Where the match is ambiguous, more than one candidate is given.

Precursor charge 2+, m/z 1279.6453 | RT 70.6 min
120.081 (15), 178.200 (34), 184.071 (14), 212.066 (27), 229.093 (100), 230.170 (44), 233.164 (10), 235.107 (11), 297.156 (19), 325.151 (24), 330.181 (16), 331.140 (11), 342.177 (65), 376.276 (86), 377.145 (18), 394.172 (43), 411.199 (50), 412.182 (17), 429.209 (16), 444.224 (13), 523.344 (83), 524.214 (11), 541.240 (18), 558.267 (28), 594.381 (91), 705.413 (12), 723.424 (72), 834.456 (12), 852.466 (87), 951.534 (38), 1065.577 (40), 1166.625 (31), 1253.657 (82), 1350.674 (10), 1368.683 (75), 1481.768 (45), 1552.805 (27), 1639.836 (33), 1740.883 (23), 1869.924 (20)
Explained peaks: 376.276 = y1, 523.344 = y2, 594.381 = y3, 723.424 = y4, 852.466 = y5, 951.534 = y6, 1065.577 = y7, 1166.625 = y8, 1253.657 = y9, 1368.683 = y10, 1481.768 = y11, 1552.805 = y12, 1639.836 = y13, 1740.883 = y14, 1869.924 = y15, 229.093 = b2, 342.177 = b3, 429.209 = b4, 705.413 = y4-H2O, 834.456 = y5-H2O, 1350.674 = y10-H2O, 212.066 = b2-NH3, 325.151 = b3-NH3, 411.199 = b4-H2O, 412.182 = b4-NH3, 558.267 = b5-H2O, 235.107 = internal SF, 120.081 = imm. F, 230.170 = cleaved tag
Candidates, best first: {"NNLSFIETSALDSTNVEEAFK(tmt)": "99%"}
Elemental formula: C109[13C]4H177N26[15N]O40; Calculated mass: 2557.2751 Da; Error: +0.4 ppm; Bond coverage: 18 of 20; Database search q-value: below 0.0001; Protein: Ras-related protein Rab-11B (Rab11b, P46638); Precursor neutral mass: 2557.276 Da

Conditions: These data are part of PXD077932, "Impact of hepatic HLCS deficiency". The origin of the sample is Mus musculus. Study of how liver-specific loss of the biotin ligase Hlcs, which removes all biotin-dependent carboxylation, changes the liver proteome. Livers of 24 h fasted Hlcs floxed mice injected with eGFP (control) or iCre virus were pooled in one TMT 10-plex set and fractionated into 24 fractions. Conditions of this sample: run type: fraction series; material: liver; genotype: Hlcs floxed; time: 24 h fasted; tmt mix: eGFP-injected control and iCre-injected Hlcs liver knockout; fraction: 17. Proteolysis was carried out with trypsin. Spectra from Orbitrap Fusion Lumos, fragmentation method HCD.